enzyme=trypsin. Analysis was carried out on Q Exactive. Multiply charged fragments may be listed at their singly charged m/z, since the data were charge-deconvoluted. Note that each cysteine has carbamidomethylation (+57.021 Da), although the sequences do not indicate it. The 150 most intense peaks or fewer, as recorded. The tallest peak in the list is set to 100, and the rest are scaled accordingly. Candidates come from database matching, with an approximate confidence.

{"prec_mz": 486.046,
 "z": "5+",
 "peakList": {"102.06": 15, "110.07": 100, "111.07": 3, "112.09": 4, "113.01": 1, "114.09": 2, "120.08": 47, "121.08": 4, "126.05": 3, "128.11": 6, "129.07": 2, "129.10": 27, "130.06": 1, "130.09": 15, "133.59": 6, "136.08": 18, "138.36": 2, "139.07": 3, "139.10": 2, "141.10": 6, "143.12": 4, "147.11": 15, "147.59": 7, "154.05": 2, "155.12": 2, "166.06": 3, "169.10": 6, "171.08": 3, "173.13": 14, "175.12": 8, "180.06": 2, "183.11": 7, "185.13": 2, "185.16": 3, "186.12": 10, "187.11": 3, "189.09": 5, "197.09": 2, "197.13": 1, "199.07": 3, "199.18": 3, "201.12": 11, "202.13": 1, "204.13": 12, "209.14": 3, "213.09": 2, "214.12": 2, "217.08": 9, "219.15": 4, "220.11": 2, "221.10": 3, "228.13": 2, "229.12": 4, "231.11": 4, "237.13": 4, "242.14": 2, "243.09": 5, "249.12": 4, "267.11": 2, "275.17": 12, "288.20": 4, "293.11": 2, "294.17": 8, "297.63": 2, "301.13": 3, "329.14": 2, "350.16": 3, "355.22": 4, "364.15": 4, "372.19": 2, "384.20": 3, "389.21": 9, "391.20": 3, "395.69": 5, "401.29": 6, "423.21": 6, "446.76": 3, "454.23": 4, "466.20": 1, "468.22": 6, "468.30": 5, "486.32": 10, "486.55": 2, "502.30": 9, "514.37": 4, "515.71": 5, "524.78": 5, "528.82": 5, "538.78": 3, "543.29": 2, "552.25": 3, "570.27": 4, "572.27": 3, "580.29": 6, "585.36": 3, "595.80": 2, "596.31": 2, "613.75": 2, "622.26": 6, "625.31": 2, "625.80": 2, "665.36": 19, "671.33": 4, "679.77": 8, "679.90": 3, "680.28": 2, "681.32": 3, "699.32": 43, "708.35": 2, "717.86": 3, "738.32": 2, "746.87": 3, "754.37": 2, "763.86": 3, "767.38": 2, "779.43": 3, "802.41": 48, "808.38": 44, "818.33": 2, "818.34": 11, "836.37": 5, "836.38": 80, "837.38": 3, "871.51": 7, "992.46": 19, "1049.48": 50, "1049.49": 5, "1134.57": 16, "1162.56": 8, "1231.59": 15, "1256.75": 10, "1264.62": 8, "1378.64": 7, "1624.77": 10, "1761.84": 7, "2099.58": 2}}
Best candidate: RHEFEHVGGLSEFVHYINAGK 99%
PTMs: none
Formula: C110H160N32O31
Explained intensity: 71%
Cleavages seen: 18 of 20
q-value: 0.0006
Measured neutral mass: 2425.194 Da
Stretches of unproven order: R1-H2, F13-V14
Fragment ions:
147.11 y1
204.13 y2
275.17 y3
389.21 y4
502.30 y5
665.36 y6
802.41 y7
524.78 y9 2+
1264.62 y11
294.17 b2
147.59 b2 2+
423.21 b3
570.27 b4
699.32 b5
350.16 b5 2+
836.38 b6
468.22 b7 2+
992.46 b8
1049.49 b9
1162.56 b10
625.31 b11 2+
1378.64 b12
1624.77 b14
1761.84 b15
129.10 y1-H2O
130.09 y1-NH3
186.12 y2-H2O
187.11 y2-NH3
372.19 y4-NH3
580.29 y10-H2O 2+
139.07 b2-NH3 2+
1231.59 b11-H2O
671.33 a5
808.38 a6
1134.57 a10
129.07 AG internal
173.13 LS-CO internal
183.11 LS-H2O internal
189.09 SE-CO internal
199.07 SE-H2O internal
201.12 LS internal
209.14 HV-CO internal
214.12 VGG internal
217.08 SE internal
228.13 IN internal
237.13 HV internal
267.11 HE internal
301.13 HY internal
364.15 SEF internal
384.20 FVH internal
391.20 YIN internal
102.06 imm E
110.07 imm H
112.09 imm R-NH3
120.08 imm F
136.08 imm Y
111.07 imm H isotope
121.08 imm F isotope
202.13 LS internal isotope
837.38 b6 isotope